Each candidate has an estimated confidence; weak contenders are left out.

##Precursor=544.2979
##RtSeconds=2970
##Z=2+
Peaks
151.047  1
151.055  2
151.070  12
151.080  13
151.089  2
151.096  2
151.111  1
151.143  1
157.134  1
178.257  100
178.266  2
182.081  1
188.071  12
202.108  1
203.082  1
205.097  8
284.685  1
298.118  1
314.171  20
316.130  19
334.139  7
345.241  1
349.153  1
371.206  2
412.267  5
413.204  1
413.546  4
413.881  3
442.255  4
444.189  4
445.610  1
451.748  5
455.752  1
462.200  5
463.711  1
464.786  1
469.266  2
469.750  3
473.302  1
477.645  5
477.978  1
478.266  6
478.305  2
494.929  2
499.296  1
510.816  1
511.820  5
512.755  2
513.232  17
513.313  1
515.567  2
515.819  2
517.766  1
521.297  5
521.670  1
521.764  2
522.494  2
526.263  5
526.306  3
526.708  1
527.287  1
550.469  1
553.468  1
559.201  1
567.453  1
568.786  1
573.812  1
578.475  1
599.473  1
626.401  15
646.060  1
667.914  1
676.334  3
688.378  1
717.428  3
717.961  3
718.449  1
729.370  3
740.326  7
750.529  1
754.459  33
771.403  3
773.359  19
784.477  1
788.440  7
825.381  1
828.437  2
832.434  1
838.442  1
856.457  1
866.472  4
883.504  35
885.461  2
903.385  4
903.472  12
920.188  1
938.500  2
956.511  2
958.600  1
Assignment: AIARTLQEW, 99%
Mods: none
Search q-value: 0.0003
Protein: COP9 signalosome complex subunit 7a (COPS7A, Q9UBW8)
Protein positions: 169-177
Taxon: Homo sapiens
Precursor neutral mass: 1086.581 Da
Ions assigned: 205.097 y1, 334.139 y2, 462.200 y3, 676.334 y5, 832.434 y6, 903.472 y7, 412.267 b4, 513.313 b5, 626.401 b6, 754.459 b7, 883.504 b8, 442.255 b8^2, 316.130 y2-H2O, 444.189 y3-H2O, 885.461 y7-H2O, 866.472 b8-NH3, 157.134 a2

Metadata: Organism(s): Homo sapiens. Sample details: material: brain tumor tissue; clinical group: medulloblastoma; extract: HLA class I immunoprecipitation (W6/32). Prep note: protease digestion skipped. Instrument: Orbitrap Fusion Lumos; fragmentation: CID.